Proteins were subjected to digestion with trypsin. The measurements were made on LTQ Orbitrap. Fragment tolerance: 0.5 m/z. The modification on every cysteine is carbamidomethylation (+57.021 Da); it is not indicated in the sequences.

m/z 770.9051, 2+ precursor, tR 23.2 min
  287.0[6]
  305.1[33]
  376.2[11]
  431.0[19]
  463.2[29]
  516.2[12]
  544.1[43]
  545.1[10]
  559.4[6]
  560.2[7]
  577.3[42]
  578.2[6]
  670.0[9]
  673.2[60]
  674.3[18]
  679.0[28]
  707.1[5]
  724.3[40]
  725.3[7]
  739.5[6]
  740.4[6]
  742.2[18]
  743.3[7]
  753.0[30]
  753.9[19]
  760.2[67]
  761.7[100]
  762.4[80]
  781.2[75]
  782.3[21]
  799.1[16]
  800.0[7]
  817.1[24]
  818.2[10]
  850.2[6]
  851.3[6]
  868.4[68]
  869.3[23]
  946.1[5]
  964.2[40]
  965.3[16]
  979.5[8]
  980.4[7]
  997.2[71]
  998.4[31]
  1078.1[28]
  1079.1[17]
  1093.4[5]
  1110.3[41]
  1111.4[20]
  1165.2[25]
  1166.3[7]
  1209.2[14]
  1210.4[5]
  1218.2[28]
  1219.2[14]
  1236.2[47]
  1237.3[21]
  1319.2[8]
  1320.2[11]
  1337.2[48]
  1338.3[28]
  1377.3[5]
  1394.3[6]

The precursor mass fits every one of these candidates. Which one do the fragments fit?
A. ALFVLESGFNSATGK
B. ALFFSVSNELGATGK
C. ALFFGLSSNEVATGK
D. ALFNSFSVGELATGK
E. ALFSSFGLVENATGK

A

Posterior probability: 99%
Annotation:
ion	m/z
y3-H2O	287.0
y3	305.1
y4	376.2
b4	431.0
y5	463.2
a5	516.2
b5	544.1
b5 13C	545.1
y6-NH3	560.2
y6	577.3
y6 13C	578.2
b6	673.2
b6 13C	674.3
y13++	679.0
y7-NH3	707.1
y7	724.3
y7 13C	725.3
b7-H2O	742.2
b7-H2O 13C	743.3
b7	760.2
p-H2O++	761.7
y8	781.2
y8 13C	782.3
b8-H2O	799.1
b8-H2O 13C	800.0
b8	817.1
b8 13C	818.2
y9-H2O	850.2
y9	868.4
y9 13C	869.3
b9	964.2
b9 13C	965.3
y10	997.2
b10	1078.1
b10 13C	1079.1
y11-NH3	1093.4
y11	1110.3
y11 13C	1111.4
b11	1165.2
b11 13C	1166.3
y12	1209.2
y12 13C	1210.4
b12	1236.2
b12 13C	1237.3
b13	1337.2
b13 13C	1338.3
b14-NH3	1377.3
b14	1394.3